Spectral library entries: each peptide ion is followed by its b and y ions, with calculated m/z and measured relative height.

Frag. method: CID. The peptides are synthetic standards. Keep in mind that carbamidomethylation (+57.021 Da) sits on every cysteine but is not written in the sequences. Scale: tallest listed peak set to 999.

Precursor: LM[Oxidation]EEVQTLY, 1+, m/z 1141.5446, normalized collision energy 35
390.169:10 (b3)
519.212:30 (b4)
524.271:30 (y4)
618.280:60 (b5)
623.340:20 (y5)
746.339:110 (b6)
847.387:170 (b7)
881.425:20 (y7)
960.471:999 (b8)

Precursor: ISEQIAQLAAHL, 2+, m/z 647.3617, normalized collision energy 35
201.123:10 (b2)
269.161:110 (y2)
326.692:10 (y6(2+))
330.166:20 (b3)
340.198:150 (y3)
362.211:10 (y7(2+))
411.235:320 (y4)
418.753:30 (y8(2+))
458.225:180 (b4)
482.782:20 (y9(2+))
524.319:250 (y5)
547.304:130 (y10(2+))
571.309:300 (b5)
581.814:999 (b11(2+))
590.820:180 (y11(2+))
652.378:30 (y6)
723.415:699 (y7)
770.404:150 (b7)
836.499:250 (y8)
883.488:280 (b8)
954.525:170 (b9)
964.557:100 (y9)
1025.563:90 (b10)
1093.600:50 (y10)
1162.621:20 (b11)
1180.632:50 (y11)

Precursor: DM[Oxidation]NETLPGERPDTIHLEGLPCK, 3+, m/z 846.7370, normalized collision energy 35
263.070:20 (b2)
377.113:20 (b3)
404.196:60 (y3)
477.247:50 (y8(2+))
506.155:40 (b4)
574.302:50 (y5)
580.256:10 (b10(2+))
584.313:40 (y10(2+))
607.203:30 (b5)
686.296:30 (b12(2+))
690.353:30 (y12(2+))
703.344:100 (y6)
720.287:50 (b6)
736.820:20 (b13(2+))
768.404:70 (y13(2+))
793.362:30 (b14(2+))
816.428:110 (y7)
817.340:60 (b7)
832.925:20 (y14(2+))
861.891:50 (b15(2+))
909.962:999 (y16(2+))
918.433:40 (b16(2+))
953.487:50 (y8)
966.504:190 (y17(2+))
982.955:20 (b17(2+))
1003.404:20 (b9)
1011.465:30 (b18(2+))
1017.028:410 (y18(2+))
1066.571:10 (y9)
1068.007:100 (b19(2+))
1081.549:100 (y19(2+))
1116.534:20 (b20(2+))
1138.571:260 (y20(2+))
1159.505:10 (b10)
1167.619:30 (y10)
1196.549:30 (b21(2+))
1371.584:20 (b12)